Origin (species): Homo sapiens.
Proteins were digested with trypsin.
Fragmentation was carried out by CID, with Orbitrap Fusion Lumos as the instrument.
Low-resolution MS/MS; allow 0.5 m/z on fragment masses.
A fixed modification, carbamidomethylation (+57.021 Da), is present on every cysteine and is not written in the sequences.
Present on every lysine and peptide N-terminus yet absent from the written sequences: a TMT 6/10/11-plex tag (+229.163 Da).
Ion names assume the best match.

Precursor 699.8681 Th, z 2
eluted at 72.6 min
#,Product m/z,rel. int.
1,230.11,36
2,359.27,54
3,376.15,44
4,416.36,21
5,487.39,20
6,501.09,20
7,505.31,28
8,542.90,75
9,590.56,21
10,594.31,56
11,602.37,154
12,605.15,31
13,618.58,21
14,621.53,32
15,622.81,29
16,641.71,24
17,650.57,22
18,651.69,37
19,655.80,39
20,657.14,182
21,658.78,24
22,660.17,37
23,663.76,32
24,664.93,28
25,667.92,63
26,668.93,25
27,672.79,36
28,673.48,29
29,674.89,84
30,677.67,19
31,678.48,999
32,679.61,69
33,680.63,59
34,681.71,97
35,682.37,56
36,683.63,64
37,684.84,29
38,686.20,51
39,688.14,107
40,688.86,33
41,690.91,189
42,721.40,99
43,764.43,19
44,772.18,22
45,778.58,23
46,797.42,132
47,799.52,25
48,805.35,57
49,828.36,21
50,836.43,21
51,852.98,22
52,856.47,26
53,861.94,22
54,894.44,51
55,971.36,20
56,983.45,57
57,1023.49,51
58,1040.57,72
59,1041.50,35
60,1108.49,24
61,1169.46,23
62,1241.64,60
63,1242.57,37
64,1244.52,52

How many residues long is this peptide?
Length: 7 residues.

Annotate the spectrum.
y1-NH3	359.27
y1	376.15
b1	416.36
y2-H2O	487.39
y2	505.31
b3	678.48
b3 isotope	679.61
parent-H2O 2+	690.91
y4	721.40
y5	836.43
b5	894.44
y6	983.45
b6	1023.49

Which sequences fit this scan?
WFDSEEK (0.95)

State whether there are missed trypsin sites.
None.

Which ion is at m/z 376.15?
That peak, m/z 376.15, is y1: the last residue (K), charge 1+.

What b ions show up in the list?
b1, b3, b5 and b6.